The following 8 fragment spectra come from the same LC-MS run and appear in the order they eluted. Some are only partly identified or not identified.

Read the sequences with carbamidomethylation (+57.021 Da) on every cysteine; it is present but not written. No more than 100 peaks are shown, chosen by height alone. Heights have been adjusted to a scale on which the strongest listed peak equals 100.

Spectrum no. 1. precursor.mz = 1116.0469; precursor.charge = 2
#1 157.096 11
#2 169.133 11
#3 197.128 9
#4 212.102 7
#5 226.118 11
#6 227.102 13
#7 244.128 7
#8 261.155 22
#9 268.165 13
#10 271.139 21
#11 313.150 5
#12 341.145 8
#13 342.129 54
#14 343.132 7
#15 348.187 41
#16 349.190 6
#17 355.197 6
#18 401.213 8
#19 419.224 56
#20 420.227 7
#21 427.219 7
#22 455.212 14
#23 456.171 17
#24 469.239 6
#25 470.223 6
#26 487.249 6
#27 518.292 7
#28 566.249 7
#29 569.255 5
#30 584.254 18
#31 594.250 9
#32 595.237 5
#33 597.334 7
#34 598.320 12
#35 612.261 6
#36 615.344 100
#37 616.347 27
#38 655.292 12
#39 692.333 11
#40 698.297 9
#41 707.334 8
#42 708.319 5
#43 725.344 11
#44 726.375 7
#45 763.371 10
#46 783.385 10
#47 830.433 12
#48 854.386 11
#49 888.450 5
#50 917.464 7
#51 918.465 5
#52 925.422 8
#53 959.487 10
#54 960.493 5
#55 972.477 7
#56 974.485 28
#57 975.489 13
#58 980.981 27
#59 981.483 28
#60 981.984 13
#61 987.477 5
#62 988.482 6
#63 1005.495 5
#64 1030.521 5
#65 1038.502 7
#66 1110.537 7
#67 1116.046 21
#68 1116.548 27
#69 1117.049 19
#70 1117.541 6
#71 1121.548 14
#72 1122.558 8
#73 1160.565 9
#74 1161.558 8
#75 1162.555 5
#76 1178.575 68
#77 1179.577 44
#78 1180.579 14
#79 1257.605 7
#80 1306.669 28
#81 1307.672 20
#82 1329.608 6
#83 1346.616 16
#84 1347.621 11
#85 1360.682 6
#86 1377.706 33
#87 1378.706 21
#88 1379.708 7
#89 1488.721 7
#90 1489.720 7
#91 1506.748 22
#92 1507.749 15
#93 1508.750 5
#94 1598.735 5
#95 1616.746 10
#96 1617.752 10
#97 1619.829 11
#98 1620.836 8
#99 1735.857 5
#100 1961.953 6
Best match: GVNPEN(deam)LEAKGFGSSQPVASNK, probability 99%
Modified residues: deamidation on N6
Share of listed intensity explained: 87%
Protein's organism: Flavobacterium johnsoniae
Peak annotations: 615.344 [y6], 1178.575 [y12], 419.224 [y4], 342.129 [internal-PEN(deam)], 1179.577 [y12 M+1], 348.187 [y3], 1377.706 [y14], 1306.669 [y13], 981.483 [y19^2+ M+1], 974.485 [y10], 1116.548 [precursor^2+ M+1], 980.981 [y19^2+], 616.347 [y6 M+1], 261.155 [y2], 1506.748 [y15], 1378.706 [y14 M+1], 1116.046 [precursor^2+], 271.139 [b3], 1307.672 [y13 M+1], 1117.049 [precursor^2+ M+2], 584.254 [internal-PEN(deam)LE], 456.171 [internal-NPEN(deam)], 1507.749 [y15 M+1], 455.212 [internal-PEN(deam)L], 1180.579 [y12 M+2], 1121.548 [y11], 981.984 [y19^2+ M+2], 227.102 [internal-PE], 975.489 [y10 M+1], 268.165 [internal-PVA], 655.292 [internal-PEN(deam)LEA], 598.320 [y6-NH3], 830.433 [y8], 226.118 [internal-QP], 169.133 [internal-PV-CO], 692.333 [b14-H2O^2+], 725.344 [b7], 854.386 [b8], 1619.829 [y16], 157.096 [b2], 1616.746 [b16], 1617.752 [b16 M+1], 197.128 [internal-PV], 594.250 [b6-H2O], 1160.565 [y12-H2O], 707.334 [b7-H2O], 1620.836 [y16 M+1], 925.422 [b9], 401.213 [y4-H2O], 1122.558 [y11 M+1], 341.145 [internal-NPE], 1489.720 [y15-NH3], 917.464 [y9], 518.292 [y5], 343.132 [internal-PEN(deam) M+1], 1379.708 [y14 M+2], 212.102 [internal-NP], 420.227 [y4 M+1], 244.128 [y2-NH3], 1110.537 [b11], 1257.605 [b12], 726.375 [y7-NH3], 597.334 [y6-H2O], 1360.682 [y14-NH3], 349.190 [y3 M+1], 612.261 [b6], 355.197 [internal-PVAS], 469.239 [internal-PVASN], 1508.750 [y15 M+2], 708.319 [b7-NH3], 595.237 [b6-NH3], 918.465 [y9 M+1], 1598.735 [b16-H2O], 313.150 [internal-SQP]

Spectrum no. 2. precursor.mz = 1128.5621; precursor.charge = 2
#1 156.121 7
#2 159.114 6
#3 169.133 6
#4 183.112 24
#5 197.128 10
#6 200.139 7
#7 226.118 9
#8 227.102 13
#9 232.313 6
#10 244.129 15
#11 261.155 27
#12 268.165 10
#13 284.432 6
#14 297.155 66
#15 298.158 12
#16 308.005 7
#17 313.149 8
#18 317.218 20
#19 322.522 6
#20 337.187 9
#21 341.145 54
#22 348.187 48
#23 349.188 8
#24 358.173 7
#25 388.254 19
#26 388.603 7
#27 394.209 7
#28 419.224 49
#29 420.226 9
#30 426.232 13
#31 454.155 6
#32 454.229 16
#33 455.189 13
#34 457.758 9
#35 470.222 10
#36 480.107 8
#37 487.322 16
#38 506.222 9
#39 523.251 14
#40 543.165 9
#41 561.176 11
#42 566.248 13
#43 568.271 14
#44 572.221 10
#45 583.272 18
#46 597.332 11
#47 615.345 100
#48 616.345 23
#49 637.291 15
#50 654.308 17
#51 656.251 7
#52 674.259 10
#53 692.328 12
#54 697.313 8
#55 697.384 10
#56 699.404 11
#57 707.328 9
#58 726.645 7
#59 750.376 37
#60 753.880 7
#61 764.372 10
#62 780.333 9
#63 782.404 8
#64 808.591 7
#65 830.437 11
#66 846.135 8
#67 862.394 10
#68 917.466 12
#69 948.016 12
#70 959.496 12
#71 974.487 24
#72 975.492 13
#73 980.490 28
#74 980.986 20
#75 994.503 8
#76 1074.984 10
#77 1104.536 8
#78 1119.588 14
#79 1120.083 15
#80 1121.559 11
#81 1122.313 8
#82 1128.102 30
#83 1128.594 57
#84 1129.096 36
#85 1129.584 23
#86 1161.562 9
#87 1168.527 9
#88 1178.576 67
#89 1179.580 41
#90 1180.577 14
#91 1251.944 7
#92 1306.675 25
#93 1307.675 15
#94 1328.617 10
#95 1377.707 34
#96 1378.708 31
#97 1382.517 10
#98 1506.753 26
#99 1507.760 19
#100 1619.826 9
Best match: (+26)-GVNPENLEAKGFGSSQPVASNK, probability 90%
Modified residues: an acetaldehyde adduct on the N-terminus
Share of listed intensity explained: 64%
Protein's organism: Flavobacterium johnsoniae
Peak annotations: 615.345 [y6], 1178.576 [y12], 297.155 [b3], 341.145 [internal-NPE], 419.224 [y4], 348.187 [y3], 1179.580 [y12 M+1], 750.376 [b7], 1377.707 [y14], 1378.708 [y14 M+1], 980.490 [y19^2+], 261.155 [y2], 1506.753 [y15], 1306.675 [y13], 974.487 [y10], 183.112 [b2], 616.345 [y6 M+1], 980.986 [y19^2+ M+1], 1507.760 [y15 M+1], 583.272 [internal-PENLE], 654.308 [internal-PENLEA], 454.229 [internal-PENL], 1307.675 [y13 M+1], 244.129 [y2-NH3], 637.291 [b6], 523.251 [b5], 1180.577 [y12 M+2], 455.189 [internal-NPEN], 227.102 [internal-PE], 975.492 [y10 M+1], 917.466 [y9], 298.158 [b3 M+1], 1121.559 [y11], 830.437 [y8], 597.332 [y6-H2O], 268.165 [internal-PVA], 197.128 [internal-PV], 862.394 [b8-NH3], 1619.826 [y16], 226.118 [internal-QP], 420.226 [y4 M+1], 506.222 [b5-NH3], 349.188 [y3 M+1], 1104.536 [y11-NH3], 313.149 [internal-SQP], 200.139 [internal-AK], 753.880 [y15^2+], 394.209 [b4], 169.133 [internal-PV-CO]

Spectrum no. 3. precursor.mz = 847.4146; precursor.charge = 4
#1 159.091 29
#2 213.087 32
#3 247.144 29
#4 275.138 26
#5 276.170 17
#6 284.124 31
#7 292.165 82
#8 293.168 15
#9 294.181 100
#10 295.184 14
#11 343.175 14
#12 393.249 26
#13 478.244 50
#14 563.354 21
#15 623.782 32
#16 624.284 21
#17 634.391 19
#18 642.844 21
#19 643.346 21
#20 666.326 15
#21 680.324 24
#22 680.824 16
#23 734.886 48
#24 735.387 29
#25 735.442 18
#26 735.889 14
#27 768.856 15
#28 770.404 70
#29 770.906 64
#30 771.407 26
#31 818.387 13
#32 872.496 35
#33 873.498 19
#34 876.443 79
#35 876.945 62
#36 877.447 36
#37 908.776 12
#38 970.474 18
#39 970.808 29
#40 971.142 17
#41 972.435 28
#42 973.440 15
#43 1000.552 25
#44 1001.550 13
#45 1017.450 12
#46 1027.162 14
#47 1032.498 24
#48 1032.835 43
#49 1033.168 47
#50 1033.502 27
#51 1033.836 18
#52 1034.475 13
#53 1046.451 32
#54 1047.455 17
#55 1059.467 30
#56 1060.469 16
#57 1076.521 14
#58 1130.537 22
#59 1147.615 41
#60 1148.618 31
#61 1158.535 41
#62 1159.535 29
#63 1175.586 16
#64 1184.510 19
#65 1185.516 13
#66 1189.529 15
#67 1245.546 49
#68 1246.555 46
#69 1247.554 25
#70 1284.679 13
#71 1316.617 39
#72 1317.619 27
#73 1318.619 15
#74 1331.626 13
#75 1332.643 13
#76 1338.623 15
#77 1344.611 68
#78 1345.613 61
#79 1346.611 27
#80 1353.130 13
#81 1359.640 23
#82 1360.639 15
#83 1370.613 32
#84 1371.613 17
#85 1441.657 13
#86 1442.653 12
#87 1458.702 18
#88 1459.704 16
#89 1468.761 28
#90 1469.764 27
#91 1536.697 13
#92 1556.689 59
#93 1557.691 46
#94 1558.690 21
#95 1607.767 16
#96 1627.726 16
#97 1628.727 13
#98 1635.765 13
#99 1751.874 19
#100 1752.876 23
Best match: unknown

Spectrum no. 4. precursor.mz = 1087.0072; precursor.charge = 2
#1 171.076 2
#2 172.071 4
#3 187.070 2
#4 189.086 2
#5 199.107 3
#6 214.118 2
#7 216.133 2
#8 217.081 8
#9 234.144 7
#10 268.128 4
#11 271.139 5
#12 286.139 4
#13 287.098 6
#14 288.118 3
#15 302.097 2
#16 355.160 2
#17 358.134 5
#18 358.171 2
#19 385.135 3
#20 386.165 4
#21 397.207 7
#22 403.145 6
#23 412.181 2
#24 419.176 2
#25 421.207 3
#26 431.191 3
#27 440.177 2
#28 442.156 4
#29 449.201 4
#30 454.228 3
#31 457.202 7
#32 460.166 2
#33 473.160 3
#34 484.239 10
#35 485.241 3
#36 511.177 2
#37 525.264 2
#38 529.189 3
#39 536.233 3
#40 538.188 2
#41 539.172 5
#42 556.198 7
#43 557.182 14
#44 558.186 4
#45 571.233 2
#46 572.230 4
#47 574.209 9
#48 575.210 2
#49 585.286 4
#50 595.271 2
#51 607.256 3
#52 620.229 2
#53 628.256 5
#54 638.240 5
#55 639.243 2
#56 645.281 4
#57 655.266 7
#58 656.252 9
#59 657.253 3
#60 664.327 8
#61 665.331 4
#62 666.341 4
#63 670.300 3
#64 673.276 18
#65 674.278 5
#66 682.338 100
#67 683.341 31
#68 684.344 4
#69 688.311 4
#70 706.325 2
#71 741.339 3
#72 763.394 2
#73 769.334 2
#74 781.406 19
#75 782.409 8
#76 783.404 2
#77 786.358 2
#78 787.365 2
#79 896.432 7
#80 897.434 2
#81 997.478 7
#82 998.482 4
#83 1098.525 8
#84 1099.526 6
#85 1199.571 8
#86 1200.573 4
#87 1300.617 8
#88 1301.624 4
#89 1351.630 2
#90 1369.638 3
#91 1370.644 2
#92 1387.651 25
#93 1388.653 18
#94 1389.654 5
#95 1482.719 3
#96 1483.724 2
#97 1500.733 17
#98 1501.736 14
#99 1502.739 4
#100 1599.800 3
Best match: no reliable match

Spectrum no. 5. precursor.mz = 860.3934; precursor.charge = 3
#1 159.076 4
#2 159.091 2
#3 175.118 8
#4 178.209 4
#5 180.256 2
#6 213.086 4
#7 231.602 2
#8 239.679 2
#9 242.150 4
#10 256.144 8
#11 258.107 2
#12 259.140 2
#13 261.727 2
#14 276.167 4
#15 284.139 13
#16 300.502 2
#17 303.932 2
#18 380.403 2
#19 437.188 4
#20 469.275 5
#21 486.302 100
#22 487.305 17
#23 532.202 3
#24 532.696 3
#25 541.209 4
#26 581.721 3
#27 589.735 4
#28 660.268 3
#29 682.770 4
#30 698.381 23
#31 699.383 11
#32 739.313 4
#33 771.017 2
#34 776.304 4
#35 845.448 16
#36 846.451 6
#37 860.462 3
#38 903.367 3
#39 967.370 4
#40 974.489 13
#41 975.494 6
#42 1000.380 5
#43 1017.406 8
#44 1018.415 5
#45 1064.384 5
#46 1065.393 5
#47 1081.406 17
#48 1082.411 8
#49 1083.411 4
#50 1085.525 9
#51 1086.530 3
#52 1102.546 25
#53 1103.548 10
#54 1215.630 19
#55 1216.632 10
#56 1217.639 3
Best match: TGM(ox)GD(-h2o)GQHANNPWLQEFPDPITR, probability 70%
Peak annotations: 486.302 [y4], 1102.546 [y9], 698.381 [y6], 1215.630 [y10], 487.305 [y4 M+1], 1081.406 [b11], 845.448 [y7], 284.139 [internal-PW], 974.489 [y8], 699.383 [y6 M+1], 1103.548 [y9 M+1], 1216.632 [y10 M+1], 1085.525 [y9-NH3], 175.118 [y1], 256.144 [internal-PW-CO], 1017.406 [b11-CH4SO], 1082.411 [b11 M+1], 975.494 [y8 M+1], 846.451 [y7 M+1], 1018.415 [b11-CH4SO M+1], 1065.393 [b11-NH3 M+1], 469.275 [y4-NH3], 1064.384 [b11-NH3], 437.188 [internal-HANN], 967.370 [b10], 541.209 [b11^2+], 1083.411 [b11 M+2], 589.735 [b12^2+], 213.086 [internal-PD], 682.770 [b13^2+], 276.167 [y2], 242.150 [internal-LQ], 739.313 [b14^2+], 159.076 [b2], 1217.639 [y10 M+2], 1086.530 [y9-NH3 M+1], 903.367 [b10-CH4SO], 532.202 [b11-H2O^2+], 532.696 [b11-NH3^2+], 259.140 [y2-NH3], 159.091 [imm. W], 258.107 [internal-QE]

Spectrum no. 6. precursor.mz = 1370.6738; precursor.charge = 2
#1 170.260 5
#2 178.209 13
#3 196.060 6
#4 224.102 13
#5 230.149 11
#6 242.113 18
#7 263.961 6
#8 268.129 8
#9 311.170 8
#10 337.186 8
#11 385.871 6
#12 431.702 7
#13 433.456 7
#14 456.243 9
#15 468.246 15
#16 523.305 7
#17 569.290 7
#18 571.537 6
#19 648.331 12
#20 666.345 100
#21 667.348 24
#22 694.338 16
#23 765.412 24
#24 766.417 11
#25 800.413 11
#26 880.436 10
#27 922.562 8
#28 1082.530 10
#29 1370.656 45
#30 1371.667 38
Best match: (+26)-NTITKTDADGNVISTTTTDVPTSFSK, probability 40%
Peak annotations: 666.345 [y6], 667.348 [y6 M+1], 765.412 [y7], 242.113 [b2], 468.246 [y4], 224.102 [b2-H2O], 648.331 [y6-H2O], 800.413 [b7], 766.417 [y7 M+1], 230.149 [internal-TK], 880.436 [y8], 1082.530 [y10], 456.243 [b4], 337.186 [b3-H2O], 569.290 [y5]

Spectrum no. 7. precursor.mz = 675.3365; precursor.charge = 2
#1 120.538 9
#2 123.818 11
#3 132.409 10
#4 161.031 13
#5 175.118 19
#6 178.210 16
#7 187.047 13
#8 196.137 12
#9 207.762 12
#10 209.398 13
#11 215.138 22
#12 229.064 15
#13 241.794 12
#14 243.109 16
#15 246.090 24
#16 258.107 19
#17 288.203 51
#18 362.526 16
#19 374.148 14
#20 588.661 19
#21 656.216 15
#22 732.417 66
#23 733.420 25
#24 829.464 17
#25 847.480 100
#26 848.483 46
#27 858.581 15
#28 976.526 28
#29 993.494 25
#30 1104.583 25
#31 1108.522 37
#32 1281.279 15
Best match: MNQEPW(ox)LFLR, probability 65%; alternatively MNQEP(ox)WLFLR, probability 5%
Peak annotations (first sequence): 847.480 [y6], 288.203 [y2], 848.483 [y6 M+1], 976.526 [y7], 1104.583 [y8], 246.090 [b2], 175.118 [y1], 258.107 [internal-QE], 243.109 [internal-NQ], 229.064 [b2-NH3], 374.148 [b3]

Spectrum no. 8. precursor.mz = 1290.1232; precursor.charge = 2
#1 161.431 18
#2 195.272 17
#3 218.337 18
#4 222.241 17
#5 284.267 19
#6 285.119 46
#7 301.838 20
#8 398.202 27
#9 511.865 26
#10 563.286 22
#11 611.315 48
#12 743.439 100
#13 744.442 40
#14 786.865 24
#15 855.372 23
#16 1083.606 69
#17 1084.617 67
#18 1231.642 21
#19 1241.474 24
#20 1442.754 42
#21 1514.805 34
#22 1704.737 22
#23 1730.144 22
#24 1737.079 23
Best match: (+26)-SGNLNVDEFAFEM(ox)PSGVPASLLSR, probability 40%
Peak annotations: 743.439 [y7], 1083.606 [y11], 1084.617 [y11 M+1], 611.315 [b6], 285.119 [b3], 1442.754 [y14-CH4SO], 744.442 [y7 M+1], 398.202 [b4], 855.372 [b8]

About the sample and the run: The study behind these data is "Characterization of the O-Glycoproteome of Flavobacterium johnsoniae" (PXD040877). The sample was prepared from Flavobacterium johnsoniae UW101. The sample: strain: UW101; extract: SDS-PAGE gel bands, trypsin digest. Enzymatic digestion was performed using trypsin. Acquisition was done on Orbitrap Fusion Lumos.